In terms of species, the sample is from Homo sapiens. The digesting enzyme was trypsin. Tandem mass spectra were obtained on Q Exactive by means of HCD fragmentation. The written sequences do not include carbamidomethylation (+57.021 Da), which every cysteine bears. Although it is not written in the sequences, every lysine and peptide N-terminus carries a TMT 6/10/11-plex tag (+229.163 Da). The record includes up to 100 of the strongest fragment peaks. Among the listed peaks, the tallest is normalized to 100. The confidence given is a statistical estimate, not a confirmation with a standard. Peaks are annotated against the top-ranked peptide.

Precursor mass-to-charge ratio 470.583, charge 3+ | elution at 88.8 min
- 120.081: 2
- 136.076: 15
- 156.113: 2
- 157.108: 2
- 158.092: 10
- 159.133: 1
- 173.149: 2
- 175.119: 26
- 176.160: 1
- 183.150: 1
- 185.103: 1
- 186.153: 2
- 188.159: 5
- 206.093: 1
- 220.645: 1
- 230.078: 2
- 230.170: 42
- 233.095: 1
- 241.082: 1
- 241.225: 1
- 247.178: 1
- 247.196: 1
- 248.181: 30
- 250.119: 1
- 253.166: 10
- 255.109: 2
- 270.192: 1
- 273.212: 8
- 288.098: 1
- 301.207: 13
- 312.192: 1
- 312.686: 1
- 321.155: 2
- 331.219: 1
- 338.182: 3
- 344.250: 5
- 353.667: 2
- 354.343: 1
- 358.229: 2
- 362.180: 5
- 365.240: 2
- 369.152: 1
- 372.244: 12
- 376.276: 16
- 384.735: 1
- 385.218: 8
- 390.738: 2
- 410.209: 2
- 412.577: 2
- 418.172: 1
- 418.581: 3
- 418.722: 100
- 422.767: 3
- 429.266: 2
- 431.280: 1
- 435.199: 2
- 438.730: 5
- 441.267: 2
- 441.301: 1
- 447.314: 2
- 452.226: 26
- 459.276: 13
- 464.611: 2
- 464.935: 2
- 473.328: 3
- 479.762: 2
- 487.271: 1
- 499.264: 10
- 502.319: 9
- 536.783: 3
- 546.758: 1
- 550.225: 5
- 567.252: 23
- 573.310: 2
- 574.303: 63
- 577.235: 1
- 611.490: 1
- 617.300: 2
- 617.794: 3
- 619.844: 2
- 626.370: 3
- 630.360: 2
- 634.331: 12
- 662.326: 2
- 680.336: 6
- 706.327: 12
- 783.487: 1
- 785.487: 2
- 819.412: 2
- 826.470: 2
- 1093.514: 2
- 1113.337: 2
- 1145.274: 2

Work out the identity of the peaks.
ion	m/z
y1	175.119
y2	338.182
y3	452.226
y4	567.252
y5++	362.180
y6++	418.722
b1	301.207
b2	372.244
b3	459.276
b4	574.303
b7++	479.762
b8++	536.783
y1-H2O	157.108
y1-NH3	158.092
y2-NH3	321.155
y3-NH3	435.199
y4-NH3	550.225
y5-NH3	706.327
y5-NH3++	353.667
y6-NH3	819.412
y6-NH3++	410.209
y9-NH3++	546.758
b3-H2O	441.267
a1	273.212
a2	344.250
a3	431.280
internal-DN	230.078
internal-LR	270.192
internal-N[+0.9840]LR	385.218
internal-LRDN	499.264
imm Y	136.076
tag ion	230.170

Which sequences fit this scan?
AASN[+0.9840]LRDNYR (very high)

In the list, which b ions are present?
b1, b2, b3, b4, b7 and b8.

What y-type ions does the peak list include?
y1, y2, y3, y4, y5 and y6.

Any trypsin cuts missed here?
Total missed: 1 (after R6).